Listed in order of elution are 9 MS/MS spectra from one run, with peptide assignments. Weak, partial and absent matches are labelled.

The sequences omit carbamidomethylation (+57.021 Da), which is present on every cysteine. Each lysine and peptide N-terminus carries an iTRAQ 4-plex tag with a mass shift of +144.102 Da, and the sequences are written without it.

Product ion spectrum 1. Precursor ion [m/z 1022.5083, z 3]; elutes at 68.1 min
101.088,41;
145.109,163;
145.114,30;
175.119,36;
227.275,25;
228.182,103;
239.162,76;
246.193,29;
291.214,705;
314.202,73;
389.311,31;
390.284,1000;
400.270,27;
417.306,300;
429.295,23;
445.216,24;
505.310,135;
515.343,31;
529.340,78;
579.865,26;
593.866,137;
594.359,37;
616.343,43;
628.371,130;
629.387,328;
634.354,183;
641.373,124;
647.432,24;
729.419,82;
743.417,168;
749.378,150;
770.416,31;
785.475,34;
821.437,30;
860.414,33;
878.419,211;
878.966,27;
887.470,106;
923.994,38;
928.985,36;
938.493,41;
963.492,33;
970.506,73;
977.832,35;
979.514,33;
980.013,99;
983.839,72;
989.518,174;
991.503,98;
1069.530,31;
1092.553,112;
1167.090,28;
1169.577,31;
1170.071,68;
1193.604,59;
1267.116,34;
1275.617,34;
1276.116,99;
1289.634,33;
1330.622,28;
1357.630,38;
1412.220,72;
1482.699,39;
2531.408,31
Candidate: KPDGVKES[Phospho]TESSNTTIEDEDVK isolated at M+1, probability 90%
Matched intensity: 77%
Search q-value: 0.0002
Residues the ladder does not order: P2-D3, G4-V5, S8-N13
Assigned peaks: 145.109: tag ion, 291.214: y1, 389.311: a1, 390.284: y2, 417.306: b1, 429.295: int(GVK), 505.310: y3, 529.340: b6 2+, 593.866: b7 2+, 616.343: y4-H2O, 628.371: b8-H3PO4 2+, 629.387: b3, 634.354: y4, 641.373: int(PDGVK), 743.417: b10-H3PO4 2+, 749.378: y5, 770.416: int(PDGVKE), 785.475: b5, 860.414: y6-H2O, 878.419: y6, 887.470: b13-H3PO4 2+, 989.518: prec-H3PO4 3+, 991.503: y7, 1092.553: y8, 1167.090: b18-H3PO4 2+, 1169.577: y19-H3PO4 2+, 1170.071: y19-H3PO4 2+ isotope, 1193.604: y9, 1275.617: y21-H3PO4 2+, 1276.116: y21-H3PO4 2+ isotope, 1289.634: y10-H2O

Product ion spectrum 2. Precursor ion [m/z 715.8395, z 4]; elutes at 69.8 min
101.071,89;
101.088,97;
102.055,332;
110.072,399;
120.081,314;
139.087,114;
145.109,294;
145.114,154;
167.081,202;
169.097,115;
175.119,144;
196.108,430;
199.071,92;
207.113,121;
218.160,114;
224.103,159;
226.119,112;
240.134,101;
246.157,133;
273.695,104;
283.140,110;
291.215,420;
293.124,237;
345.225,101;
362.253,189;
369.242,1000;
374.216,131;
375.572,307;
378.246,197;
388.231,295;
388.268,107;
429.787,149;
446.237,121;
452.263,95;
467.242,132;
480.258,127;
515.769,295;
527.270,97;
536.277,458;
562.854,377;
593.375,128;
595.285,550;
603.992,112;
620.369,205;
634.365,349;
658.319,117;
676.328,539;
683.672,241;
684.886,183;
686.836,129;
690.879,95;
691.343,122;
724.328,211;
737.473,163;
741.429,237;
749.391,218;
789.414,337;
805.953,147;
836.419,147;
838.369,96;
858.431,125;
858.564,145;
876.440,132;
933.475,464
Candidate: TSFDENDS[Phospho]EELEDKDSKSK isolated at M+1, probability 99%
Matched intensity: 40%
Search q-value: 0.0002
Residues the ladder does not order: S2-F3, D7-E9, K14-D15, S16-K17
Assigned peaks: 102.055: imm. E, 120.081: imm. F, 145.109: tag ion, 218.160: a1, 246.157: b1, 291.215: y1, 369.242: y4 2+, 375.572: y6 3+, 378.246: y2, 452.263: a3, 480.258: b3, 562.854: y6 2+, 595.285: b4, 620.369: y7 2+, 684.886: y8 2+, 724.328: b5, 737.473: y4, 741.429: y9 2+, 805.953: y10 2+, 838.369: b6

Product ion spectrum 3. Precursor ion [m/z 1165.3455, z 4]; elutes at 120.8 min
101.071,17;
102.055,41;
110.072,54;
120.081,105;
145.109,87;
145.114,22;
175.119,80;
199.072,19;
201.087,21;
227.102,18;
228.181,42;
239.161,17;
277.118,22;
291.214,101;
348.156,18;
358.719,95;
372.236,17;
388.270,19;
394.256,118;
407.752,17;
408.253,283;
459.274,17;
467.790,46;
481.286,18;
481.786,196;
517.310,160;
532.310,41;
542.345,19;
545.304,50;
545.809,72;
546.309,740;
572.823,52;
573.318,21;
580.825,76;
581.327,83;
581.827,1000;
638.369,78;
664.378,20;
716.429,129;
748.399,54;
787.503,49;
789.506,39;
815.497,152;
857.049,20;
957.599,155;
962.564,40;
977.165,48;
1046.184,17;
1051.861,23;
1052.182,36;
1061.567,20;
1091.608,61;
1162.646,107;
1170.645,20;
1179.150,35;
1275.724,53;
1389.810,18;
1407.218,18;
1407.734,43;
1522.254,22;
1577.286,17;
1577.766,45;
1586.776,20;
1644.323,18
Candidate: AKGGNVFEALIQDDS[Phospho]EEEEEEEENRVLKPAKPEK isolated at M+1, probability 75%; alternatively AKGGNVFEALIQ[Deamidated]DDS[Phospho]EEEEEEEENRVLKPAKPEK, probability 10%; alternatively other, probability 15%
Assigned peaks (top candidate): 101.071: imm. Q, 102.055: imm. E, 120.081: imm. F, 145.109: tag ion, 201.087: int(EA), 227.102: int(PE), 277.118: int(FE), 291.214: y1, 348.156: int(FEA), 358.719: b5 2+, 408.253: b6 2+, 481.786: b7 2+, 517.310: y3, 546.309: b8 2+, 572.823: b9-H2O 2+, 573.318: b9-NH3 2+, 581.827: b9 2+, 638.369: b10 2+, 716.429: b5, 787.503: a6, 789.506: y4, 815.497: b6, 957.599: y6, 962.564: b7, 1091.608: b8, 1162.646: b9, 1170.645: y16-NH3 2+, 1179.150: y16 2+, 1275.724: b10, 1407.218: y20-H3PO4 2+, 1522.254: y22-H3PO4 2+

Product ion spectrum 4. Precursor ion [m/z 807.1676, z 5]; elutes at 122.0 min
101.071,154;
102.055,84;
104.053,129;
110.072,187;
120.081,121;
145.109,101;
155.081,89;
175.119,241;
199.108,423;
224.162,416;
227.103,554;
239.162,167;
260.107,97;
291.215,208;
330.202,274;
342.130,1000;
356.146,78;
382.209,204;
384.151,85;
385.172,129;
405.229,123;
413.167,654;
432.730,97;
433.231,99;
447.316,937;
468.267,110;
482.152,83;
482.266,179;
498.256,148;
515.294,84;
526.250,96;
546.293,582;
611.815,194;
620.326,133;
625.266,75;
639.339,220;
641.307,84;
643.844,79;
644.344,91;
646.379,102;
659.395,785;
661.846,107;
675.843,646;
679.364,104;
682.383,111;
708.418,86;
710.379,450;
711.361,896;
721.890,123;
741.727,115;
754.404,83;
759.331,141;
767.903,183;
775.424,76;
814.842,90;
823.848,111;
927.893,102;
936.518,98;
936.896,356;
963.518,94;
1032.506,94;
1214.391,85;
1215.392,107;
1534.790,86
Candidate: M[Oxidation]LPHAPGVQMQAIPEDAIPEES[Phospho]GDEDEEDPDKR isolated at M+2, probability 99%
Matched intensity: 81%
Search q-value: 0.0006
Residues the ladder does not order: M1-L2, P3-H4, P6-G7, P14-D26, E27-D29, P30-D31
Assigned peaks: 101.071: imm. Q, 102.055: imm. E, 104.053: imm. M, 110.072: imm. H, 145.109: tag ion, 155.081: int(PG), 175.119: y1, 199.108: int(PE-CO), 224.162: y2 2+, 227.103: int(PE), 260.107: int(QM), 330.202: y4 2+, 342.130: int(PED), 356.146: int(PEE), 382.209: int(PGVQ), 405.229: b2, 413.167: int(PEDA), 432.730: b7 2+, 433.231: b7 2+ isotope, 447.316: y2, 482.266: b8 2+, 526.250: int(PEDAI), 546.293: b9 2+, 611.815: b10 2+, 639.339: b4, 641.307: int(PGVQMQ), 646.379: b5-CH4SO, 659.395: y4, 675.843: b11 2+, 682.383: a5, 710.379: b5, 711.361: b12 2+, 759.331: y12-H3PO4 2+, 767.903: b13 2+, 823.848: y13-H3PO4 2+, 936.896: y15-H3PO4 2+, 963.518: b8, 1032.506: y7, 1534.790: b13

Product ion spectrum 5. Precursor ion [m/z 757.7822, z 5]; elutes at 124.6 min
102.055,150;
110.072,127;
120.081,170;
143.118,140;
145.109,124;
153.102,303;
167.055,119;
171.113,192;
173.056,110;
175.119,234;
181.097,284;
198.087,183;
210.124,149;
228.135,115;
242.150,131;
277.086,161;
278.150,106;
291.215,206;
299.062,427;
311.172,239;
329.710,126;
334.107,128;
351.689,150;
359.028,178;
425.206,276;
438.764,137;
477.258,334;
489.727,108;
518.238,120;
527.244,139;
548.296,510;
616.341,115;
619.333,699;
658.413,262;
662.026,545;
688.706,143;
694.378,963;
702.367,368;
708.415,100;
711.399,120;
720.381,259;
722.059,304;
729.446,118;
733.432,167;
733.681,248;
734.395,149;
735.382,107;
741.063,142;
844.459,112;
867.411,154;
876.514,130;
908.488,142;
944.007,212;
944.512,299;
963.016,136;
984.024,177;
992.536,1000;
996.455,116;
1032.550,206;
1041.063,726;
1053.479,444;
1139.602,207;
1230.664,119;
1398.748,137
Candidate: FGQAATM[Oxidation]EGIGAIGGT[Phospho]PPAFNRPAPGAEFAPNKR isolated at M+2, probability 99%
Matched intensity: 66%
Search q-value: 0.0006
Residues the ladder does not order: F1-Q3, I10-T16, F20-R22, P23-A24, P25-E28, P31-K33
Assigned peaks: 102.055: imm. E, 120.081: imm. F, 143.118: int(GI-CO), 145.109: tag ion, 171.113: int(GI), 175.119: y1, 228.135: int(GIG), 242.150: int(IGA), 277.086: int(M[Oxidation]E), 329.710: y4 2+, 334.107: int(M[Oxidation]EG), 438.764: y6 2+, 477.258: b3, 548.296: b4, 619.333: b5, 658.413: y4, 662.026: y17 3+, 694.378: y18 3+, 702.367: b6-H2O, 720.381: b6, 729.446: y5, 867.411: b7, 876.514: y6, 908.488: y15 2+, 944.007: y16 2+, 944.512: y16 2+ isotope, 984.024: y17-NH3 2+, 992.536: y17 2+, 996.455: b8, 1032.550: y18-NH3 2+, 1041.063: y18 2+, 1053.479: b9, 1139.602: y21-H3PO4 2+, 1230.664: y10, 1398.748: y12

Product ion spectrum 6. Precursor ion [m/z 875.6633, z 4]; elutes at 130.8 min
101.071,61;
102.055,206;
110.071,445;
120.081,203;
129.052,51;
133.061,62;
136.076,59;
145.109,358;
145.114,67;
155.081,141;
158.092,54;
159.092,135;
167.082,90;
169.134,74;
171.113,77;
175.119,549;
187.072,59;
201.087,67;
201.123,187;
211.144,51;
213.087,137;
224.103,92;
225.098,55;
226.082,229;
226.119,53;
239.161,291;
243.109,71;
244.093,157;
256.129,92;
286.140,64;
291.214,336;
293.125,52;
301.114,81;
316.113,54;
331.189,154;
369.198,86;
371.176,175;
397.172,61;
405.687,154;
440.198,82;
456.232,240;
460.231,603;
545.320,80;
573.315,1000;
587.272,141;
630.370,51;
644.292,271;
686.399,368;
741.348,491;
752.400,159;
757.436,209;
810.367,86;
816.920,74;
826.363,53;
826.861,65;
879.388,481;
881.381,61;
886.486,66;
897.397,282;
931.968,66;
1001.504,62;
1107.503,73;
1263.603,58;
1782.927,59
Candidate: WEIIAEDETKETENQGLDISS[Phospho]PGMSGHR isolated at M+2, probability 99%
Matched intensity: 72%
Residues the ladder does not order: E8-K10, T12-E13, N14-S21, G26-H27
Assigned peaks: 101.071: imm. Q, 102.055: imm. E, 110.071: imm. H, 145.109: tag ion, 155.081: int(PG), 158.092: y1-NH3, 159.092: imm. W, 171.113: int(GL), 175.119: y1, 201.087: int(AE), 201.123: int(IS), 226.082: int(EN-H2O), 243.109: int(NQ), 244.093: int(EN), 286.140: int(GLD), 316.113: int(AED), 331.189: b1, 369.198: y3, 371.176: y7 2+, 405.687: y8-H3PO4 2+, 456.232: y4, 460.231: b2, 545.320: a3, 573.315: b3, 587.272: y5, 644.292: y6, 686.399: b4, 741.348: y7, 752.400: b10 2+, 757.436: b5, 810.367: y8-H3PO4, 816.920: b11 2+, 886.486: b6, 897.397: y9-H3PO4, 931.968: b13 2+, 1001.504: b7

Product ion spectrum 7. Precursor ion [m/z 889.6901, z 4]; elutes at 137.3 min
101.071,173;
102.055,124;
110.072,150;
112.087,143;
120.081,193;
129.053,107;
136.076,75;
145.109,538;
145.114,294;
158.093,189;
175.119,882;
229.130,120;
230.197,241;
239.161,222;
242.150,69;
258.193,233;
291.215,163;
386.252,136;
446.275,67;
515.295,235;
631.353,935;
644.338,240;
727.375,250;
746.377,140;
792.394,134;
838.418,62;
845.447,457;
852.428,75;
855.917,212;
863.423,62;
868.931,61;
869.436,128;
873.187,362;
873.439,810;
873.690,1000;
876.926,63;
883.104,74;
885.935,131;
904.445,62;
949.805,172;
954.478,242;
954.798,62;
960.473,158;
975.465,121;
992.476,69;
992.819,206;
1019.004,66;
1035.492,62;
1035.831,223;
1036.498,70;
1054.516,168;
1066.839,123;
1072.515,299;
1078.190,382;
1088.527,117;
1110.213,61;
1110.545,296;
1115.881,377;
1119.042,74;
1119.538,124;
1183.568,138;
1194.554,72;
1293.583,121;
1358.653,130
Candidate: LQEEM[Oxidation]LQREEAESTLQSFRQDVDNASLAR isolated at M+2, probability 95%
Matched intensity: 63%
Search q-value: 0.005
Residues the ladder does not order: M5-R8, S13-R19, N24-A25, S26-A28
Assigned peaks: 101.071: imm. Q, 102.055: imm. E, 112.087: imm. R-NH3, 120.081: imm. F, 145.109: tag ion, 158.093: y1-NH3, 175.119: y1, 229.130: y2-NH3, 230.197: a1, 258.193: b1, 386.252: b2, 446.275: y4, 515.295: b3, 631.353: y6, 644.338: b4, 727.375: b5-CH4SO, 746.377: y7, 845.447: y8, 873.187: prec-CH4SO 4+, 873.439: prec-CH4SO 4+ isotope, 873.690: prec-CH4SO 4+ 2nd isotope, 954.478: y17 2+, 960.473: y9, 1019.004: y18 2+, 1054.516: y19 2+, 1088.527: y10, 1119.042: y20 2+, 1119.538: y20 2+ isotope, 1183.568: y21 2+

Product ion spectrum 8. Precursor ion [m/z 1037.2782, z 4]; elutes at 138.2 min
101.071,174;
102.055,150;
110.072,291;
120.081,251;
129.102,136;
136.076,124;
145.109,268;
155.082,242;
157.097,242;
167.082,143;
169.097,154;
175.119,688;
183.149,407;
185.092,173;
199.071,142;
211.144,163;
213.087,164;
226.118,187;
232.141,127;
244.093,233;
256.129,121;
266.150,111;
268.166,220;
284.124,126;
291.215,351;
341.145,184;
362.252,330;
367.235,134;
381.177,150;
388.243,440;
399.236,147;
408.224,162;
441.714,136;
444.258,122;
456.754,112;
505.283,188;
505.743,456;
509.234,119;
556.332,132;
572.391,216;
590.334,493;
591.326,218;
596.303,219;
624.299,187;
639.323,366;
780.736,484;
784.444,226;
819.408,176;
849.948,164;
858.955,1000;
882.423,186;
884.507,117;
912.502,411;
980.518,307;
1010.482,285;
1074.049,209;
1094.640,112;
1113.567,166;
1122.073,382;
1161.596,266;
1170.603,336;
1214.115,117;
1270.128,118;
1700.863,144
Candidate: VSRS[Phospho]LDGAPIGVVDQSPPGEGSVPGPGVISYTTIQDGRR isolated at M+1, probability 50%; alternatively VS[Phospho]RSLDGAPIGVVDQSPPGEGSVPGPGVISYTTIQDGRR isolated at M+1, probability 35%
Assigned peaks (top candidate): 101.071: imm. Q, 102.055: imm. E, 129.102: int(GV-CO), 136.076: imm. Y, 145.109: tag ion, 155.082: int(PG), 157.097: int(GV), 167.082: int(SP-H2O), 169.097: int(AP), 175.119: y1, 183.149: int(PI-CO), 185.092: int(SP), 211.144: int(PI), 226.118: int(GAP), 244.093: int(DQ), 268.166: int(PIG), 284.124: int(PGE), 341.145: int(DGAP), 367.235: int(PIGV), 381.177: int(PPGE), 388.243: y3, 408.224: int(PGPGV), 441.714: b6 2+, 456.754: b8-H3PO4 2+, 505.283: b9-H3PO4 2+, 505.743: b8 2+, 556.332: b4-H3PO4, 590.334: b11-H3PO4 2+, 639.323: b11 2+, 780.736: y23 3+, 784.444: b6-H3PO4, 849.948: y16-H2O 2+, 858.955: y16 2+, 882.423: b6, 912.502: b8-H3PO4, 980.518: y19 2+, 1010.482: b8, 1113.567: y22-NH3 2+, 1122.073: y22 2+, 1161.596: y23-H2O 2+, 1170.603: y23 2+, 1214.115: y24 2+, 1700.863: b15-H2O

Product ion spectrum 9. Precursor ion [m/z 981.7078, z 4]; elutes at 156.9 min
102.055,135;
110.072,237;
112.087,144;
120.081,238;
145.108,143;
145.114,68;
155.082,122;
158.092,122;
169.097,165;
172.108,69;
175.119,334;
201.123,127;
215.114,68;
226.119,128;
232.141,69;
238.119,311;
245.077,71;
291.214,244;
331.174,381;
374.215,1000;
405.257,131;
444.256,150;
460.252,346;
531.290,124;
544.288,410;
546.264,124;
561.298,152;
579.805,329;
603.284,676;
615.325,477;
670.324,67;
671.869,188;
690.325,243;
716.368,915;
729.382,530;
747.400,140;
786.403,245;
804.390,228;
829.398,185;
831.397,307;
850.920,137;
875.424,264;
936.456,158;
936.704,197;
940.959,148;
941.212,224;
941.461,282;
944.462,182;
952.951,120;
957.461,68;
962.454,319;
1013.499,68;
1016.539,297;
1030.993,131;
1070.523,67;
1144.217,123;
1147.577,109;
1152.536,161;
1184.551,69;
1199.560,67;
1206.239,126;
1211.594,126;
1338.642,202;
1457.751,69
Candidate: ADLMDRLQAALDNEAGGRPAM[Oxidation]EPGNGS[Phospho]LDLGGDAAGR isolated at M+2, probability 90%; alternatively ADLMDRLQAALDNEAGGRPAM[Oxidation]EPGN[Deamidated]GS[Phospho]LDLGGDAAGR isolated at M+1, probability 10%
Matched intensity: 57%
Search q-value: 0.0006
Residues the ladder does not order: A1-D2, M4-D5, R6-Q8, A15-E22, P23-L28, G32-D33
Assigned peaks (top candidate): 102.055: imm. E, 112.087: imm. R-NH3, 145.108: tag ion, 155.082: int(PG), 158.092: y1-NH3, 169.097: int(PA), 175.119: y1, 215.114: y2-NH3, 232.141: y2, 331.174: b2, 374.215: y4, 444.256: b3, 544.288: b8 2+, 546.264: y6, 579.805: b9 2+, 603.284: y7, 615.325: b10 2+, 671.869: b11 2+, 690.325: b5, 716.368: y8, 729.382: b12 2+, 786.403: b13 2+, 829.398: b22 3+, 831.397: y9, 850.920: b14 2+, 1013.499: y11-H3PO4, 1338.642: y15-H3PO4, 1457.751: b12

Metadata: Organism of origin: Mus musculus. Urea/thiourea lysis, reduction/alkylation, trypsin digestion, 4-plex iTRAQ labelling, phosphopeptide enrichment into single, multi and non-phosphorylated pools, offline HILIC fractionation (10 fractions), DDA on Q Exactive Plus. Experimental condition: material: primary astrocytes; extract: singly phosphorylated peptides; fraction: 2. The proteins underwent trypsin digestion.